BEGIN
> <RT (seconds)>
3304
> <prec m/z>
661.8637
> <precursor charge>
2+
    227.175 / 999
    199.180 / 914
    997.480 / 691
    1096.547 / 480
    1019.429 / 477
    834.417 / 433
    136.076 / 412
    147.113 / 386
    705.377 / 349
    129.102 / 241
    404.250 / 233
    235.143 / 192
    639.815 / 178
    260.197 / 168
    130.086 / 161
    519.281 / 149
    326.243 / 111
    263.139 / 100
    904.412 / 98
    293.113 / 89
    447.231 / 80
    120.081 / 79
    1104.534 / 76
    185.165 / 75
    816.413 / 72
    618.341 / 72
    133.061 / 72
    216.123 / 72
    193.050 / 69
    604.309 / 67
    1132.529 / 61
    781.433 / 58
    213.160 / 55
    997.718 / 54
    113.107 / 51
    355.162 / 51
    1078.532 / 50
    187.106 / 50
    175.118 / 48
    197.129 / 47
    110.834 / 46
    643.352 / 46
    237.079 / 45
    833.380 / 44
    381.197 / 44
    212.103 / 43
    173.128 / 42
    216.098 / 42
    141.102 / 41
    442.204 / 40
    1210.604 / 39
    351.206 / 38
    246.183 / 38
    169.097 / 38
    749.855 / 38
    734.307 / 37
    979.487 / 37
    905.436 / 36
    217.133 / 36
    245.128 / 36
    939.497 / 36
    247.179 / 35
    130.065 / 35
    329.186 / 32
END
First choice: LLVYESVDGTVK, probability 0.99
Mods: none | Calculated monoisotopic mass: 1321.7129 Da | Precursor mass error: -0.1 ppm | Explained intensity: 70% | Cleavages seen: 9 of 11 | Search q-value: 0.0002 | Protein: Tenascin (TNC, P24821) | Location: 1918-1929 | Species: Homo sapiens | Specificity: one end was not made by the enzyme
Peak annotations: y1-18 129.102, y1-17 130.086, imm Y 136.076, y1 147.113, SV-18 internal 169.097, LV-28 internal 185.165, SV internal 187.106, a2 199.180, LV internal 213.160, b2 227.175, VY-28 internal 235.143, y2 246.183, VY internal 263.139, YE internal 293.113, b3 326.243, y4 404.250, y5 519.281, b5 618.341, b6 705.377, y8-18 816.413, y8 834.417, y9 997.480, y10-18 1078.532, y10 1096.547

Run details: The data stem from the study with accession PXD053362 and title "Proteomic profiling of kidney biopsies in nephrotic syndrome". Material from Homo sapiens was analysed. Conditions of this sample: material: laser-microdissected kidney biopsy tissue (FFPE); clinical group: idiopathic nephrotic syndrome. The digest was prepared with trypsin. Setup: Orbitrap Exploris 480, HCD.